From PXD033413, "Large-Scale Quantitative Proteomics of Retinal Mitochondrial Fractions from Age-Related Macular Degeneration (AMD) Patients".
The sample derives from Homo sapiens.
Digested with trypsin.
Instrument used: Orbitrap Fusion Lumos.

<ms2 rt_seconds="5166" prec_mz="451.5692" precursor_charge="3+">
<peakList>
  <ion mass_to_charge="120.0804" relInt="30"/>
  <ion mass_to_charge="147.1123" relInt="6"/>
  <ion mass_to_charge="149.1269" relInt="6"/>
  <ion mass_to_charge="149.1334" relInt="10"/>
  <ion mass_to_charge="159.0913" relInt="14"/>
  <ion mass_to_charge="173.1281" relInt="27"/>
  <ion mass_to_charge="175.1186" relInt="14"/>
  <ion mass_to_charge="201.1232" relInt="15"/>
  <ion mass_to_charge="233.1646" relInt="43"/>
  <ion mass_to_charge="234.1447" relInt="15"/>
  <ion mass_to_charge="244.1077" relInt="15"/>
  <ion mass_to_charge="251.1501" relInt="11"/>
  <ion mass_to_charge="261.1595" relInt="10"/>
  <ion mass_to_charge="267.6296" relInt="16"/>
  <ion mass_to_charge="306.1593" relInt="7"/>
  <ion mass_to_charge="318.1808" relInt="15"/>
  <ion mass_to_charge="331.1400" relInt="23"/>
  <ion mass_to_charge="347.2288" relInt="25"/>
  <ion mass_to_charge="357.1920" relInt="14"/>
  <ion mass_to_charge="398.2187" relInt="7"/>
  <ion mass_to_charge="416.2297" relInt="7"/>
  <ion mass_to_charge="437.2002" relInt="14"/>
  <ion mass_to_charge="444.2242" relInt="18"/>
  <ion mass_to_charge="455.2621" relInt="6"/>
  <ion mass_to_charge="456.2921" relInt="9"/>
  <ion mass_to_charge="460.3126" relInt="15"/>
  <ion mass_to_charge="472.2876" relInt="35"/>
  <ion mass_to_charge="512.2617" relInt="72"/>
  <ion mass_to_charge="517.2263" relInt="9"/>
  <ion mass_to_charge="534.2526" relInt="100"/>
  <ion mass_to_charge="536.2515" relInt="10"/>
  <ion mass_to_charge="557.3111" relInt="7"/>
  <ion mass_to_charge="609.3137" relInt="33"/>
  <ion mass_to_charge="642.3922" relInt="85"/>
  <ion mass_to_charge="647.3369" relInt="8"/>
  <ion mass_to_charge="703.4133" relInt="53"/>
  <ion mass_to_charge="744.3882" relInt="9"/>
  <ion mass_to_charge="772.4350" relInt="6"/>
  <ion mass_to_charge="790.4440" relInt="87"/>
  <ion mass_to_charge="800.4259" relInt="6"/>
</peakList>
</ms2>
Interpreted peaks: 175.1186 y1, 306.1593 y2, 437.2002 y3, 534.2526 y4, 267.6296 y4++, 647.3369 y5, 744.3882 y6, 251.1501 b2, 398.2187 b3, 512.2617 b4, 609.3137 b5, 517.2263 y4-NH3, 120.0804 imm(F)
Shortlist:
- IHFNPPLPMMR (confident)
Modified residues: none
Chemical formula: C62H97N17O13S2
Error: -2.6 ppm
Share of listed intensity explained: 36%
Cleavages seen: 9 of 10
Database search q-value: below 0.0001
Organism: Homo sapiens
Measured neutral mass: 1351.686 Da
Residues the ladder does not order: I1-H2